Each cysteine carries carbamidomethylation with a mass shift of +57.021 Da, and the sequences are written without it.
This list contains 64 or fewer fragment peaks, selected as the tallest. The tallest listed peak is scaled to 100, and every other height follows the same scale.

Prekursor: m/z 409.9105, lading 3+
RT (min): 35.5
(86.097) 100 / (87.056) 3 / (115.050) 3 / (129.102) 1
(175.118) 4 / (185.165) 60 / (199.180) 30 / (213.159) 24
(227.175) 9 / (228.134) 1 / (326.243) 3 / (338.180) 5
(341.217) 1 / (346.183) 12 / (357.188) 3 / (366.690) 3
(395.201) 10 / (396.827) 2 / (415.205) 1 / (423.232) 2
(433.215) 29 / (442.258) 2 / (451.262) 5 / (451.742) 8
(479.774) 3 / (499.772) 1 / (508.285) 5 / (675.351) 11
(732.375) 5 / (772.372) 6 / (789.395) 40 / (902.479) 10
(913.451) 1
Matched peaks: 86.097: imm. L/I, 185.165: a2, 789.395: y6, 199.180: internal LI-CO, 433.215: y4, 213.159: b2, 346.183: y3, 675.351: y5, 395.201: y6²⁺, 902.479: y7, 227.175: internal LI, 451.742: y7²⁺, 772.372: y6-NH3, 508.285: y8²⁺, 338.180: y5²⁺, 175.118: y1, 87.056: imm. N, 326.243: b3, 357.188: internal NK(gg), 228.134: internal IN, 415.205: y4-H2O, 341.217: internal LIN, 499.772: y8-NH3²⁺
Peptide candidates:
  LVLINK(gg)SGNR	0.99
Theoretical neutral mass: 1226.7095 Da
Error: +0.1 ppm
Matched intensity: 93%
Bond coverage: 7 of 9
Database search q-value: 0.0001
Neutral mass: 1226.710 Da

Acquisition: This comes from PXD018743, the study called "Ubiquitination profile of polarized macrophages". Organism of origin: Mus musculus. Enzyme used for proteolysis: trypsin. Mass spectrometer: Q Exactive. Fragmentation method: HCD.